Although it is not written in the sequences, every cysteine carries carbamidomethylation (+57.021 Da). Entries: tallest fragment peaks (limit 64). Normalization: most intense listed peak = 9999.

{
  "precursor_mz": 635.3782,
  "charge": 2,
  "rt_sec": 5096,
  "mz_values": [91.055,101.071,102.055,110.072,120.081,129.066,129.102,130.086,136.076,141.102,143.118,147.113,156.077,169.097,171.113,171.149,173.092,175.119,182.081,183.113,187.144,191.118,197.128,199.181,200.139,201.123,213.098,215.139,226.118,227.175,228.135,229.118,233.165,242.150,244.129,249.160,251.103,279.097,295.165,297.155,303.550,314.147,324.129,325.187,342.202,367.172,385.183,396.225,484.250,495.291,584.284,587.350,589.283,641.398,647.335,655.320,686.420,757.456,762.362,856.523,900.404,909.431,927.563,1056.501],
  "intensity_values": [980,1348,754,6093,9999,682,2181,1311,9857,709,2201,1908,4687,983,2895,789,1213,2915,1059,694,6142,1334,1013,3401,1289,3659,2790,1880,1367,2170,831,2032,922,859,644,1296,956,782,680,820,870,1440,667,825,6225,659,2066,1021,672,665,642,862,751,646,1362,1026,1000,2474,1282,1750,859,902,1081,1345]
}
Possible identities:
1) VAATAVAVAELVR	confident
Theoretical neutral mass: 1268.7452 Da
Precursor error: -2.7 ppm
Explained intensity: 16%
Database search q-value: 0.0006
Measured neutral mass: 1268.742 Da
Peptide ends: one end was not made by the enzyme
Stretches of unproven order: V1-A2, A9-V12
Peak assignments: 175.119 = y1, 587.350 = y5, 686.420 = y6, 757.456 = y7, 856.523 = y8, 927.563 = y9, 171.113 = b2, 242.150 = b3, 325.187 = b4-H2O, 396.225 = b5-H2O, 495.291 = b6-H2O, 143.118 = a2, 102.055 = imm E

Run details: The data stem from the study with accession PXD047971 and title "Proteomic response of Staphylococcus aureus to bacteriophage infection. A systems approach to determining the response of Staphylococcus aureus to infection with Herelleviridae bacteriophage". Organism: Staphylococcus aureus. Conditions of this sample: strain: SA191REV (sequence type 239); material: cells; medium: LB. The peptides result from digestion with trypsin. Acquisition instrument: Q Exactive HF.